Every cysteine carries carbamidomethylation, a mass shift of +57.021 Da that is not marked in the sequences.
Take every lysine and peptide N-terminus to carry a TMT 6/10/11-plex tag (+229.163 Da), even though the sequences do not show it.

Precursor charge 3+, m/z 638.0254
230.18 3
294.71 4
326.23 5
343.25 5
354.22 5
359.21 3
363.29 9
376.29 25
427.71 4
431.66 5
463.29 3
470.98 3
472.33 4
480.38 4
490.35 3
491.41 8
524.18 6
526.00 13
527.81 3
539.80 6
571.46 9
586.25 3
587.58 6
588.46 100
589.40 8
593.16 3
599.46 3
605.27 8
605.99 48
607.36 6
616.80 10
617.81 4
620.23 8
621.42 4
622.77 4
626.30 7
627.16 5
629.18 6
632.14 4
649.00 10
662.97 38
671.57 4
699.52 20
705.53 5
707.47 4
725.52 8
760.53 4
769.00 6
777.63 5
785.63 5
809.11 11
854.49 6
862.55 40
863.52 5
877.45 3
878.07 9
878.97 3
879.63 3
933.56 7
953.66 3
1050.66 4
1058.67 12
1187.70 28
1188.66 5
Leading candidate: ELVQYPVEHPDK - high
Elemental formula: C82[13C]8H140N18[15N]2O25
Error: +1.9 ppm
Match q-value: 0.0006
From protein: Transitional endoplasmic reticulum ATPase (VCP, P55072)
Observed mass: 1911.054 Da
Peptide ends: one end was not made by the enzyme
Order taken from the database: none
Ions assigned:
230.18 3 ?
294.71 4 ?
326.23 5 ?
343.25 5 ?
354.22 5 ?
359.21 3 b1+
363.29 9 y4++
376.29 25 y1+
427.71 4 ?
431.66 5 ?
463.29 3 ?
470.98 3 ?
472.33 4 b2+
480.38 4 b6++
490.35 3 ?
491.41 8 y2+
524.18 6 ?
526.00 13 y7++
527.81 3 ?
539.80 6 ?
571.46 9 b3+
586.25 3 ?
587.58 6 ?
588.46 100 y3+
589.40 8 y3+ iso1
593.16 3 ?
599.46 3 ?
605.27 8 ?
605.99 48 ?
607.36 6 y8++
616.80 10 ?
617.81 4 ?
620.23 8 ?
621.42 4 ?
622.77 4 ?
626.30 7 ?
627.16 5 ?
629.18 6 ?
632.14 4 ?
649.00 10 ?
662.97 38 b9++
671.57 4 ?
699.52 20 b4+
705.53 5 ?
707.47 4 y4-H2O+
725.52 8 y4+
760.53 4 ?
769.00 6 ?
777.63 5 y11++
785.63 5 ?
809.11 11 ?
854.49 6 y5+
862.55 40 b5+
863.52 5 b5+ iso1
877.45 3 ?
878.07 9 ?
878.97 3 ?
879.63 3 ?
933.56 7 ?
953.66 3 y6+
1050.66 4 y7+
1058.67 12 b7+
1187.70 28 b8+
1188.66 5 b8+ iso1

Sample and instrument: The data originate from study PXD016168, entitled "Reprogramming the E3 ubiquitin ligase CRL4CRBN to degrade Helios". The sample material stems from Homo sapiens. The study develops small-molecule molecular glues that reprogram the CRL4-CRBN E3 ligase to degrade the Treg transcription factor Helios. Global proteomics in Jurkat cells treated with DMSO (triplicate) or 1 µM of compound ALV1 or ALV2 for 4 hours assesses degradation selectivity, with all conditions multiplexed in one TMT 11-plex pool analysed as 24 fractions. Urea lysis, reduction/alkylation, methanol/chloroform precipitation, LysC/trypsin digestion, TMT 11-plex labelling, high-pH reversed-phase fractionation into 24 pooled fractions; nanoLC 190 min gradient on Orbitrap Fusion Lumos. The sample: run type: fraction series; strain: Jurkat; material: cells; health: T-cell acute lymphoblastic leukemia cell line; time: 4 hours; tmt channels: vehicle (DMSO) x3, ALV1 1 µM, ALV2 1 µM; fraction: 19. Digestion of the proteins employed trypsin. Precursors were fragmented using CID; instrument: Orbitrap Fusion Lumos. The fragment scans are low resolution (about ±0.5 m/z).